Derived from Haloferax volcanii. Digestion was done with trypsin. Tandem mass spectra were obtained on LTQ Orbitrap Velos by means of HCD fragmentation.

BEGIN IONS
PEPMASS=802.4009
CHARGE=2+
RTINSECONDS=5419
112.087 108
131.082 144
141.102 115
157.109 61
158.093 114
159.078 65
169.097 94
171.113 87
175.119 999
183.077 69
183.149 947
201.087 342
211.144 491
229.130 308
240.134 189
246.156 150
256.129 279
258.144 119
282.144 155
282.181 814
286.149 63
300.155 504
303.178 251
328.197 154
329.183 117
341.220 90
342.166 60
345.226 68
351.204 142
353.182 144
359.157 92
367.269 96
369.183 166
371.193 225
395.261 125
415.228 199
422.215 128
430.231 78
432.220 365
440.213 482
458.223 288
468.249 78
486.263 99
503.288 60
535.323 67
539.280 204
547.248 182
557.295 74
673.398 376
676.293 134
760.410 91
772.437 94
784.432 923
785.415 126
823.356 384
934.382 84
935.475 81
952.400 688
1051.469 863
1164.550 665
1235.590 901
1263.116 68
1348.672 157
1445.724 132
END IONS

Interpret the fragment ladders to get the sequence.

The precursor at m/z 802.4009, charge 2+, has a neutral mass of 1602.787 Da.

Beginning at water plus a proton (19.018), read the y ions from the C-terminus:
y1 175.119: +156.101 = R
y2 303.178: +128.059 = Q
y3 432.220: +129.042 = E
y4 547.248: +115.028 = D
y5 676.293: +129.045 = E
y6 823.356: +147.063 = F
y7 952.400: +129.044 = E
y8 1051.469: +99.069 = V
y9 1164.550: +113.081 = L/I
y10 1235.590: +71.040 = A
y11 1348.672: +113.082 = L/I
y12 1445.724: +97.052 = P
What is left from the last y ion to MH+: 158.07 = maybe A + S, or G + T; order not shown

b series read N-terminus first; origin at a proton (1.007):
b2 159.078: +158.071 = maybe A + S, or G + T; order not shown
b3 256.129: +97.051 = P

The steps fix (158.071 Da)PLALVEFEDEQR, where a mass stands for residues that they leave open. L = Leu or Ile.

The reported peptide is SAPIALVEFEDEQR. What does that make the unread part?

SA accounts for the 158.071 gap (calc. 158.069).
The peptide's calculated mass is 1602.789 Da.

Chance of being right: 99%
What each peak is:
m/z 175.119: y1
m/z 183.149: int PI-CO
m/z 1235.590: y10
m/z 1051.469: y8
m/z 282.181: int API
m/z 952.400: y7
m/z 1164.550: y9
m/z 211.144: int PI
m/z 823.356: y6
m/z 432.220: y3
m/z 256.129: b3
m/z 303.178: y2
m/z 547.248: y4
m/z 1348.672: y11
m/z 131.082: a2
m/z 351.204: b4-H2O
m/z 676.293: y5
m/z 1445.724: y12
m/z 141.102: int AP-CO
m/z 158.093: y1-NH3
m/z 112.087: immonium R-NH3
m/z 169.097: int AP
m/z 934.382: y7-H2O
m/z 535.323: b6-H2O
m/z 159.078: b2
m/z 286.149: y2-NH3
m/z 157.109: y1-H2O